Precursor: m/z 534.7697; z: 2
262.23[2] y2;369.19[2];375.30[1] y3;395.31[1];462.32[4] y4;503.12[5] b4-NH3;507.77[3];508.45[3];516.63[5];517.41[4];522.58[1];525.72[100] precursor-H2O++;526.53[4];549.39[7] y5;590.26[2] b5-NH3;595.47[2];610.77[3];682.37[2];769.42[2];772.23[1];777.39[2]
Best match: QYDLSSLSR
Certainty: confident
Modifications: none; Chemical formula: C45H73N13O17; Calculated monoisotopic mass: 1067.5247 Da; Mass error: +0.1 ppm; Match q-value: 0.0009; Precursor neutral mass: 1067.525 Da

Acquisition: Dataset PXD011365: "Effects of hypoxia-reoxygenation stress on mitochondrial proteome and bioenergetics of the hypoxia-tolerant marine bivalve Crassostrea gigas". The specimen is from Magallana gigas. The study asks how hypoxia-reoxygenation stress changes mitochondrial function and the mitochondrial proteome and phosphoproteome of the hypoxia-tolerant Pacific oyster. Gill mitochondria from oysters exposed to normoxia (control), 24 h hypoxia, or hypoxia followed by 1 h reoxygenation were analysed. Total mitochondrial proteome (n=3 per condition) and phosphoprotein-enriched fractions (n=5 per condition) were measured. Sample conditions: material: gill mitochondria. Enzyme used for proteolysis: trypsin. Acquired with CID fragmentation. The fragment scans are low resolution (about ±0.5 m/z).